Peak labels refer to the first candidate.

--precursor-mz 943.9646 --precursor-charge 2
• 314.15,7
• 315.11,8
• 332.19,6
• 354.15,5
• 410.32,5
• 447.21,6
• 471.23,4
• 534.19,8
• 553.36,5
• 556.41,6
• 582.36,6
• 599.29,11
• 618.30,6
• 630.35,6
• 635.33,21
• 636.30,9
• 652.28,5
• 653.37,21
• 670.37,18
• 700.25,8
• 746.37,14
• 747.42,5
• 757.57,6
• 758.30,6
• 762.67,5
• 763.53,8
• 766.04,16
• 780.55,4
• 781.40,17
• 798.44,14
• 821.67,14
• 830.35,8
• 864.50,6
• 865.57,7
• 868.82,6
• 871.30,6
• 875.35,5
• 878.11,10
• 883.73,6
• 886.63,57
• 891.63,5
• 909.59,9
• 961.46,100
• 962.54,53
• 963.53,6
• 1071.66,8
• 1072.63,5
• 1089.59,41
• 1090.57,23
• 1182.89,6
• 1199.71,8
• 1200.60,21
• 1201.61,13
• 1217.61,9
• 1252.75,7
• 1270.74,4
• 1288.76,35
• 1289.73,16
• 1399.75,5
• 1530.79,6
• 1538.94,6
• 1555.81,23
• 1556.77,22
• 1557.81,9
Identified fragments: 332.19 is y3 +QGK, 447.21 is y4 +D, 534.19 is y5 +S, 635.33 is y6 +T, 763.53 is y7 +Q, 864.50 is y8 +T, 961.46 is y9 +P, 1089.59 is y10 +K, 1217.61 is y11 +Q, 1288.76 is y12 +A, 1530.79 is y14 +NQ, 766.04 is y14^2, 886.63 is y16^2 +LQ, 471.23 is b4, 599.29 is b5 +Q, 670.37 is b6 +A, 798.44 is b7 +Q, 1252.75 is b11, 1555.81 is b14 +TSD, 314.15 is y3-H2O, 315.11 is y3-NH3, 618.30 is y6-NH3, 746.37 is y7-NH3, 1071.66 is y10-H2O, 1199.71 is y11-H2O, 1200.60 is y11-NH3, 1270.74 is y12-H2O, 1399.75 is y13-NH3, 582.36 is b5-NH3, 652.28 is b6-H2O, 653.37 is b6-NH3, 781.40 is b7-NH3, 636.30 is y6 13C, 747.42 is y7-NH3 13C, 962.54 is y9 13C, 1090.57 is y10 13C, 1201.61 is y11-NH3 13C, 1289.73 is y12 13C, 1556.77 is b14 13C
First choice: DLQNQAQKPTQTSDQGK
Assignment confidence: very strong
Lower-ranked matches: none close
Modified residues: none
Elemental formula: C76H127N25O31
Error: +0.9 ppm
Share of listed intensity explained: 81%
Protein: PDxFFG protein (mhp165, Q601N7)
Protein's organism: Mesomycoplasma hyopneumoniae
Measured neutral mass: 1885.915 Da
Residues the ladder does not order: L2-Q3, Q15-K17

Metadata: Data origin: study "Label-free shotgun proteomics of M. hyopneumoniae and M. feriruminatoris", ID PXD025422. The study's record names Mesomycoplasma hyopneumoniae 232 and Mycoplasma feriruminatoris. Washed cell pellets lysed in urea or SDS (FASP) buffer, reduced, alkylated, digested with Lys-C then trypsin, C18 desalted; nanoLC C18 120 min gradient on LTQ-Orbitrap Velos Pro, positive DDA top-20 CID. Sample conditions: strain: 232; material: cells; medium: Hayflick medium without glucose with 0.5% sodium pyruvate; time: 48 h growth. For digestion, trypsin was used. Instrument and fragmentation method: LTQ Orbitrap Velos, CID. Fragment tolerance: 0.5 m/z.